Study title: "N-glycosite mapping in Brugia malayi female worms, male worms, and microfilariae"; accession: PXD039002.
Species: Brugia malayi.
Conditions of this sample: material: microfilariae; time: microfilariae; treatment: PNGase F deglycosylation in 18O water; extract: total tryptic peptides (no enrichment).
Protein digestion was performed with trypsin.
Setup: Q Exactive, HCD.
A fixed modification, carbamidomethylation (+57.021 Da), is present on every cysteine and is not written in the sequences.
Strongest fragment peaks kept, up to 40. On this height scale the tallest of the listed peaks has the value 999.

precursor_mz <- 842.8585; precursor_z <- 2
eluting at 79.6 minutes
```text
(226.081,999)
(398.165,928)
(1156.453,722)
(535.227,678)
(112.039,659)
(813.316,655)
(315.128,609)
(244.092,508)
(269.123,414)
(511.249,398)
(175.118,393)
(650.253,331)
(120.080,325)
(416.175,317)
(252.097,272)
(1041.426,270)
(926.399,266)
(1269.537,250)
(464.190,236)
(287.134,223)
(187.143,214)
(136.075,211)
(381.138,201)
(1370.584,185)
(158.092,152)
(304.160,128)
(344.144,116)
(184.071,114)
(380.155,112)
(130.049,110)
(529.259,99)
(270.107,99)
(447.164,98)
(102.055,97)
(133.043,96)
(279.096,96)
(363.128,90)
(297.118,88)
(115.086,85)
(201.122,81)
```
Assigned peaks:
  102.055 a1+
  130.049 b1+
  133.043 Imm-C(cam)
  136.075 Imm-Y
  158.092 y1-NH3+
  175.118 y1+
  226.081 b2-H2O+
  244.092 b2+
  279.096 internal YD
  287.134 a3+
  297.118 b3-H2O+
  304.160 y2+
  315.128 b3+
  344.144 internal IDD
  398.165 b4-H2O+
  416.175 b4+
  447.164 y3-NH3+
  464.190 y3+
  511.249 b5-H2O+
  529.259 b5+
  535.227 y4+
  650.253 y5+
  813.316 y6+
  926.399 y7+
  1041.426 y8+
  1156.453 y9+
  1269.537 y10+
  1370.584 y11+
Candidate: [Acetyl]-SNATIDDIYDACER
Estimated confidence: 0.99
Precursor mass error: -1.3 ppm; Backbone bonds with an ion: 13 of 13; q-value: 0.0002; From protein: Api5-prov protein, putative (Bm10134, A0A0H5S7N7); Neutral mass: 1683.702 Da; Residues the ladder does not order: none